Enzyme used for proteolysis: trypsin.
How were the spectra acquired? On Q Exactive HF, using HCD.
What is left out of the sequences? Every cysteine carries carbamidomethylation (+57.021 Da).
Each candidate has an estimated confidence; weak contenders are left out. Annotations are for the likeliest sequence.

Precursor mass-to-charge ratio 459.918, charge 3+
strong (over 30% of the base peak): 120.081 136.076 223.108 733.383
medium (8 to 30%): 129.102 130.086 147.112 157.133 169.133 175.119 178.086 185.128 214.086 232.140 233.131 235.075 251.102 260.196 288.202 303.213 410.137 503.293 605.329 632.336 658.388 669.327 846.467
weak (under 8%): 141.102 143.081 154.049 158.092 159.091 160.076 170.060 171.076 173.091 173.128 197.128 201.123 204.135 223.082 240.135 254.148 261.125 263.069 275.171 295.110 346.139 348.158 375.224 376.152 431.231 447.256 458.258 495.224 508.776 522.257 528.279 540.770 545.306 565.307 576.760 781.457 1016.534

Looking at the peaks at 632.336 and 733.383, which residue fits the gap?
Here the gap is 101.047, a match for threonine (T) with its residue mass of 101.048.

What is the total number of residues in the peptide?
Peptide length = 12 residues.

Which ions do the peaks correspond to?
y1 175.119; y2 303.213; y4 503.293; y5 632.336; y6 733.383; y7 846.467; y9^2 540.770; b2 185.128; y1-NH3 158.092; y9-CH4SO 1016.534; a2 157.133; internal LSM[+15.9949] 348.158

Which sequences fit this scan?
IALSM[+15.9949]ITEAEKR
Posterior probability: 99%

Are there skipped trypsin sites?
1: after K11.

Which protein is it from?
Tryptophan synthase beta chain-like PALP domain-containing protein (PTTT1_LOCUS30265, A0A8J9T8I4), residues 59 to 70.

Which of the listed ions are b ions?
b2.